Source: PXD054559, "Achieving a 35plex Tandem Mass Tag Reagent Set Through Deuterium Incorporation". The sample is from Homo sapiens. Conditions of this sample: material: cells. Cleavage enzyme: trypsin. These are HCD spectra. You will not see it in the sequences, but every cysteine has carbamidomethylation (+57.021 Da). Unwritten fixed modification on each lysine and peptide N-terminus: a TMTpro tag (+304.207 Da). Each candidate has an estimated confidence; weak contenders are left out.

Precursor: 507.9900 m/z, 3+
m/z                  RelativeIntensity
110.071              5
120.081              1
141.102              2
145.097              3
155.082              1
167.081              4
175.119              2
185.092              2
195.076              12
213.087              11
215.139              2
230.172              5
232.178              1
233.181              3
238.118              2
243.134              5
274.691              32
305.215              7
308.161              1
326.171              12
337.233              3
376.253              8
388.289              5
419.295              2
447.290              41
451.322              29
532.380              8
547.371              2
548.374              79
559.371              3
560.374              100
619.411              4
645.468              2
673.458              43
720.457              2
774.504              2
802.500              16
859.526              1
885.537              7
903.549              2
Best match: AAILETAPK
Match confidence: very high, 99%
Modified residues: only the fixed ones; Molecular formula: C57[13C]14H122N12[15N]4O19; Explained intensity: 83%; Protein match: Ribosome-binding protein 1 (RRBP1, Q9P2E9); Protein's organism: Homo sapiens; Precursor neutral mass: 1520.948 Da; Order not fixed by the main ion series: none
Ion assignments:
mz,ion
451.322,y1
548.374,y2
274.691,y2(2+)
619.411,y3
720.457,y4
376.253,b1
447.290,b2
560.374,b3
673.458,b4
802.500,b5
903.549,b6
885.537,b6-18
419.295,a2
532.380,a3
645.468,a4
774.504,a5
215.139,int(LE-28)
243.134,int(LE)
305.215,tag ion